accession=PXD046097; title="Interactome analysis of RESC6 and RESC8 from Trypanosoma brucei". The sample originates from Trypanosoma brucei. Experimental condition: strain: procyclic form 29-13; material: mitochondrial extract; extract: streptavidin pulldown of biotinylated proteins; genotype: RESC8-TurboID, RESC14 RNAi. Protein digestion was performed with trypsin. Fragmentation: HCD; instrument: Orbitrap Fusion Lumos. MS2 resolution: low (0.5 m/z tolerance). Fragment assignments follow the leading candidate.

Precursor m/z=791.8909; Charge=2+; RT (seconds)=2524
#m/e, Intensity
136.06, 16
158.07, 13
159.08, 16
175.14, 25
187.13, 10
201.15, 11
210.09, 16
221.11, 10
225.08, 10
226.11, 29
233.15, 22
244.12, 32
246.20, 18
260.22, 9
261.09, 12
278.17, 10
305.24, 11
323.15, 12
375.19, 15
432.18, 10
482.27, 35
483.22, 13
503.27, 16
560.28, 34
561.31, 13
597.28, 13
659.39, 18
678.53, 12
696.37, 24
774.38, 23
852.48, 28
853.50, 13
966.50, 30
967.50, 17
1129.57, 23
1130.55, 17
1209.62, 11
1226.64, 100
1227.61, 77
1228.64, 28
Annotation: {"175.14": "y_1+", "482.27": "y_3+", "597.28": "y_4+", "696.37": "y_5+", "852.48": "y_7+", "966.50": "y_8+", "1129.57": "y_9+", "1226.64": "y_10+", "158.07": "y_1-NH3+", "305.24": "y_2-NH3+", "1209.62": "y_10-NH3+", "201.15": "a_2+", "136.06": "imm Y", "483.22": "y_3+ isotope", "853.50": "y_7+ isotope", "967.50": "y_8+ isotope", "1130.55": "y_9+ isotope", "1227.61": "y_10+ isotope"}
Proposed sequence: LDKPYNGVVDC(+57.02)FR [99%]
Modified residues: carbamidomethylation on C11; Molecular formula: C70H107N19O21S; Theoretical neutral mass: 1581.7610 Da; Precursor mass error: +4.0 ppm; Intensity explained: 56%; Source protein: ADP/ATP translocase (Tb10.61.1810, Q388C4)